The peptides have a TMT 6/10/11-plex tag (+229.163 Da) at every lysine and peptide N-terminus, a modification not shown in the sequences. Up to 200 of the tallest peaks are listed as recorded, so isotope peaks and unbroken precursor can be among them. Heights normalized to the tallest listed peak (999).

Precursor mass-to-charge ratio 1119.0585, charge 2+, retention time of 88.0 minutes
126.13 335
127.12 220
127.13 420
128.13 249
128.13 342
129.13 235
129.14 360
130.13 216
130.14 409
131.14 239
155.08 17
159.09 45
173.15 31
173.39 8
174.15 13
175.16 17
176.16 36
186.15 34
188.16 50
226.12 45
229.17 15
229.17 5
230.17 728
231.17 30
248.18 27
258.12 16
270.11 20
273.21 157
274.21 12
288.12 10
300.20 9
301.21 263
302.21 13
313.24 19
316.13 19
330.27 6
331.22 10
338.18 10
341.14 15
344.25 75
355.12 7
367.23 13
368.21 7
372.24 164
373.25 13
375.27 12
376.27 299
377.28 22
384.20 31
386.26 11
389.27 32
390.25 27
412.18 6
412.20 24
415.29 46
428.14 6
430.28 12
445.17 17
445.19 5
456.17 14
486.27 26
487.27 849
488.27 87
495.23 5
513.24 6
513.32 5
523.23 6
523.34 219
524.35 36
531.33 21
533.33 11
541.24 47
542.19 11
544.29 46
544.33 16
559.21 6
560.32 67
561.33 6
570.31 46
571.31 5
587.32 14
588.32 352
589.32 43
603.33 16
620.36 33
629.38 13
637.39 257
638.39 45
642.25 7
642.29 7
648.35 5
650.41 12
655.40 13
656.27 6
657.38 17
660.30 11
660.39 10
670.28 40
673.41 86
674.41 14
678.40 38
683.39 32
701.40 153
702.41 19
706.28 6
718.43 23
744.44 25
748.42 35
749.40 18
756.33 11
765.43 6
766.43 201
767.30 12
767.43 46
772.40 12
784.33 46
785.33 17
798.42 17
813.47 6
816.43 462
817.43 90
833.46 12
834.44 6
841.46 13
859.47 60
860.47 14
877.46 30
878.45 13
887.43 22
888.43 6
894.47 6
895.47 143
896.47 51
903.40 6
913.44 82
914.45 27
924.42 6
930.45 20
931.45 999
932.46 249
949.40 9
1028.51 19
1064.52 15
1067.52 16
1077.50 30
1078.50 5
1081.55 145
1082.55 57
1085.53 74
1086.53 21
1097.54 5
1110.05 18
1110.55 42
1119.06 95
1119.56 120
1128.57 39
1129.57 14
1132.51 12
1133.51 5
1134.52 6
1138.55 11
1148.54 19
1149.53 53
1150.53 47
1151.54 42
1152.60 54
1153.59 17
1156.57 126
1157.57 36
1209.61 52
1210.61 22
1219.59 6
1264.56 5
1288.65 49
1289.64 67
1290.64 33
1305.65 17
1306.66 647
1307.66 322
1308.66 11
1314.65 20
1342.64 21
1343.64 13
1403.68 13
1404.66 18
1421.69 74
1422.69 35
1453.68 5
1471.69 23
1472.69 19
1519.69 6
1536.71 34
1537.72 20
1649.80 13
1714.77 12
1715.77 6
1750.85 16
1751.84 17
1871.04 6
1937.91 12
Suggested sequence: AADTIDDPGAWEENFK
Probability: 99%
PTMs: only the fixed ones
Bond coverage: 15 of 15
Protein match: Glucosidase II subunit alpha (GCS2alpha, Q7KMM4)
Measured neutral mass: 2236.102 Da
Peaks accounted for:
126.13 → reporter
127.12 → reporter
127.13 → reporter
128.13 → reporter
128.13 → reporter
129.13 → reporter
129.14 → reporter
130.13 → reporter
130.14 → reporter
131.14 → reporter
155.08 → int(PG)
159.09 → Imm-W
226.12 → int(PGA)
230.17 → intact tag
231.17 → intact tag+i
258.12 → int(AW)
270.11 → int(DPG)
273.21 → a1
274.21 → a1+i
288.12 → int(ADT)
301.21 → b1
302.21 → b1+i
316.13 → int(WE)
341.14 → int(DPGA)
344.25 → a2
372.24 → b2
373.25 → b2+i
376.27 → y1
377.28 → y1+i
412.20 → int(PGAW)
445.17 → int(WEE)
445.19 → int(DTID)
487.27 → b3
488.27 → b3+i
523.34 → y2
524.35 → y2+i
541.24 → int(PGAWE)
559.21 → int(WEEN)
560.32 → a4
561.33 → a4+i
570.31 → b4-18
571.31 → b4-18+i
588.32 → b4
589.32 → b4+i
620.36 → y3-17
637.39 → y3
638.39 → y3+i
670.28 → int(PGAWEE)
673.41 → a5
674.41 → a5+i
683.39 → b5-18
701.40 → b5
702.41 → b5+i
748.42 → y4-18
749.40 → y4-17
766.43 → y4
767.43 → y4+i
798.42 → b6-18
816.43 → b6
817.43 → b6+i
877.46 → y5-18
895.47 → y5
896.47 → y5+i
913.44 → b7-18
914.45 → b7-18+i
931.45 → b7
932.46 → b7+i
1028.51 → b8
1064.52 → y6-17
1067.52 → b9-18
1081.55 → y6
1082.55 → y6+i
1085.53 → b9
1086.53 → b9+i
1110.05 → parent-18^2
1110.55 → parent-17^2
1119.06 → parent^2
1119.56 → parent^2+i
1128.57 → a10
1129.57 → a10+i
1138.55 → b10-18
1156.57 → b10
1157.57 → b10+i
1209.61 → y8
1210.61 → y8+i
1288.65 → y9-18
1289.64 → y9-17
1290.64 → y9-17+i
1306.66 → y9
1307.66 → y9+i
1308.66 → y9+2i
1314.65 → a11
1342.64 → b11
1343.64 → b11+i
1403.68 → y10-18
1404.66 → y10-17
1421.69 → y10
1422.69 → y10+i
1453.68 → b12-18
1471.69 → b12
1472.69 → b12+i
1519.69 → y11-17
1536.71 → y11
1537.72 → y11+i
1649.80 → y12
1714.77 → b14
1715.77 → b14+i
1750.85 → y13
1751.84 → y13+i

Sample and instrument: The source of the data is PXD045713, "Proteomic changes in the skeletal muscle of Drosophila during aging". The origin of the sample is Drosophila melanogaster. Experimental condition: run type: fraction series; strain: w1118; material: thorax (skeletal muscle), male; mixed conditions: age 1 week and 8 weeks; fraction: 1. Peptides were generated by digestion with trypsin. Instrument: Orbitrap Fusion, HCD.